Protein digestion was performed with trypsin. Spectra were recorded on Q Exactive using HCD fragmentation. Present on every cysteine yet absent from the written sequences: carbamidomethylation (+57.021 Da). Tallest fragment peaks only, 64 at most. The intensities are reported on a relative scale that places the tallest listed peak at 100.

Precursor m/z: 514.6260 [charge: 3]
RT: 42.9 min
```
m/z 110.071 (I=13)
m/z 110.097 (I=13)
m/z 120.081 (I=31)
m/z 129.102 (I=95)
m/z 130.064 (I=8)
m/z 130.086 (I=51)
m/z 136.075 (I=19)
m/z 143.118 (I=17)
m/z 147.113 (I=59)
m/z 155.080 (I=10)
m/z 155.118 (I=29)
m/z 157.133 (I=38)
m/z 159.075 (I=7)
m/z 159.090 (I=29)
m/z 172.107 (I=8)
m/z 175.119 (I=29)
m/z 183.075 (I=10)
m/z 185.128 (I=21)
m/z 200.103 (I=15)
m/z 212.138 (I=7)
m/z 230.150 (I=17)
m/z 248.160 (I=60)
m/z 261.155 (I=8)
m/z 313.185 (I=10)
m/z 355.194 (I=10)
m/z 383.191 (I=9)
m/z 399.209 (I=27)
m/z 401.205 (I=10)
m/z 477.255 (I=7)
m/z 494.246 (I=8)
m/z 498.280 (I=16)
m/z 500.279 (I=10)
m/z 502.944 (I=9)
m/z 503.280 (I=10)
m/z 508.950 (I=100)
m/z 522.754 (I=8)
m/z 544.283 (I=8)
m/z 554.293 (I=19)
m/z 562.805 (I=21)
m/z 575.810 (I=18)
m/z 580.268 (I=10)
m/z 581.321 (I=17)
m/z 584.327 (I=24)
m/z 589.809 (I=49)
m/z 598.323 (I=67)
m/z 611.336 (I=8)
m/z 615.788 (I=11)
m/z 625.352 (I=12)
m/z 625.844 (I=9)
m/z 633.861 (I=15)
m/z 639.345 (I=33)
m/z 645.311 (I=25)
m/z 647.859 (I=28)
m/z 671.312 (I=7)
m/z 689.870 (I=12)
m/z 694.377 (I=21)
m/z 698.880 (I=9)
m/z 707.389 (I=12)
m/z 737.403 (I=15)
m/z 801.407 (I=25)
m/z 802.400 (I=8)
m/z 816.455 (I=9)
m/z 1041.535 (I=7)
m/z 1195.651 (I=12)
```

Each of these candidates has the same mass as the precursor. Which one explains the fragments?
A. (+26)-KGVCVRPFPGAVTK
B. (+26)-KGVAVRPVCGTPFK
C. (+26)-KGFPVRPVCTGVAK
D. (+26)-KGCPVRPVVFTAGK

Answer: A, (+26)-KGVCVRPFPGAVTK. Looking at matched b and y ions, we get 9 for A, 4 for B, 4 for C and 4 for D.

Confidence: 85%
Interpreted peaks:
120.081  imm F
129.102  y_1-H2O+
130.086  y_1-NH3+
147.113  y_1+
155.080  int. PG
155.118  b_1+
212.138  b_2+
230.150  y_2-H2O+
248.160  y_2+
355.194  b_6-NH3++
477.255  b_8-NH3++
498.280  int. RPFP
508.950  precursor-NH3+++
554.293  b_10-NH3++
562.805  b_10++
589.809  b_11-NH3++
598.323  b_11++
639.345  b_12-NH3++
647.859  b_12++
689.870  b_13-NH3++
694.377  y_13++
816.455  y_8+